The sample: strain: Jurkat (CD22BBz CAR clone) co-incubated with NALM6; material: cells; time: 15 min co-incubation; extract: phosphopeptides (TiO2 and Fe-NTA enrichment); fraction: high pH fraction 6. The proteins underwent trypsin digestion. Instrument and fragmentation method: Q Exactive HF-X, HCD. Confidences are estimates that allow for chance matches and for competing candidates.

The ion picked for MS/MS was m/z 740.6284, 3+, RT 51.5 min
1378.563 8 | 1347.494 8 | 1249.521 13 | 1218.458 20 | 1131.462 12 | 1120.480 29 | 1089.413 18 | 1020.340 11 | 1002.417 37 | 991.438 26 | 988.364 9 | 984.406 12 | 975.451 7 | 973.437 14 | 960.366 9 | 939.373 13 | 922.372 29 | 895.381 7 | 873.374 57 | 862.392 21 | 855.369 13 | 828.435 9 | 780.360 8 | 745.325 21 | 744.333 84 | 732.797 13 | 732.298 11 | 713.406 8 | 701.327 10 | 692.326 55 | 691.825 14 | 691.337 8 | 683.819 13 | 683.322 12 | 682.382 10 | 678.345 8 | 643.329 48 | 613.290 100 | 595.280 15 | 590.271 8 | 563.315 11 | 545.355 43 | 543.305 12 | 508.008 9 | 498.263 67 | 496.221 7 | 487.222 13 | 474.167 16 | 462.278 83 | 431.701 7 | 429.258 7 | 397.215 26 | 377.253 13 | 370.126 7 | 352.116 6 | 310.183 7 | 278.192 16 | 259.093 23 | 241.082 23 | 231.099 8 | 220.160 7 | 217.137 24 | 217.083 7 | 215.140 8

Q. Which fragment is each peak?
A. [(310.183, "y2 +ER[+6.0201]"), (397.215, "y3 +S"), (498.263, "y4 +T"), (613.290, "y5 +D"), (744.333, "y6 +M"), (873.374, "y7 +E"), (1002.417, "y8 +E"), (1131.462, "y9 +E"), (377.253, "b3 +K[+4.0251]ML"), (563.315, "b5 +GE"), (678.345, "b6 +D"), (960.366, "b8 +S[+79.9663]D"), (1089.413, "b9 +E"), (1218.458, "b10 +E"), (1347.494, "b11 +E"), (595.280, "y5-H2O"), (855.369, "y7-H2O"), (984.406, "y8-H2O"), (862.392, "b8-H3PO4"), (431.701, "b8-H3PO4++"), (991.438, "b9-H3PO4"), (496.221, "b9-H3PO4++"), (1120.480, "b10-H3PO4"), (1249.521, "b11-H3PO4"), (1378.563, "b12-H3PO4"), (217.083, "DT internal"), (231.099, "EE-CO internal"), (241.082, "EE-H2O internal"), (259.093, "EE internal")]

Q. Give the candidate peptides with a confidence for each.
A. K[+4.0251]MLGEDS[+79.9663]DEEEEMDTSER[+6.0201]
Probability: 99%

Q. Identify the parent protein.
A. Kanadaptin (SLC4A1AP, Q9BWU0), residues 252 to 269.